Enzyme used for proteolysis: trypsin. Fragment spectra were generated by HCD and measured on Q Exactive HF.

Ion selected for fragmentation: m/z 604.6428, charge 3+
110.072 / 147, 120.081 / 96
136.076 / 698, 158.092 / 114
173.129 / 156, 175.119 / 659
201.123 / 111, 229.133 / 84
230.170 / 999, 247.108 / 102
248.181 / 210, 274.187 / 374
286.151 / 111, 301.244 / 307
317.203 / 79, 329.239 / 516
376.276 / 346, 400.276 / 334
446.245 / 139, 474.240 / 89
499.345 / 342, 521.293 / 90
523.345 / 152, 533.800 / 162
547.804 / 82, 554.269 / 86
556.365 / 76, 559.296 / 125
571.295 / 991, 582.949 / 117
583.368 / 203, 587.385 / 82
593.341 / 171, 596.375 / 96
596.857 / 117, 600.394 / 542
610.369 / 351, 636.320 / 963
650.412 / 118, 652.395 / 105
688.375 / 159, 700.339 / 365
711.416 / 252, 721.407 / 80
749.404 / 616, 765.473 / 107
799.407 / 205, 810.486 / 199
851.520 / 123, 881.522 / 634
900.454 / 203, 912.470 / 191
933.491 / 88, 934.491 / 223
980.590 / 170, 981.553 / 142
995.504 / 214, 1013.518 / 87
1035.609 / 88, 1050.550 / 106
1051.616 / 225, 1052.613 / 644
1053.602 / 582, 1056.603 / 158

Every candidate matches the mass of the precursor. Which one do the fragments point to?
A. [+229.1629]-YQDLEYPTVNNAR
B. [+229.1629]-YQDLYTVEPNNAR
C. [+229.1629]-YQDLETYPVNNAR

(B)
The number of matched b and y ions is 6 for A, 12 for B and 6 for C.

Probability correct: 0.99
Annotated peaks: 136.076 imm Y; 158.092 y1-NH3; 175.119 y1; 229.133 y2-NH3; 230.170 intact tag; 286.151 y5^2; 474.240 y4; 521.293 b2; 554.269 y5-NH3; 571.295 y5; 636.320 b3; 700.339 y6; 721.407 a4; 749.404 b4; 799.407 y7; 900.454 y8; 912.470 b5; 995.504 b6-H2O; 1013.518 b6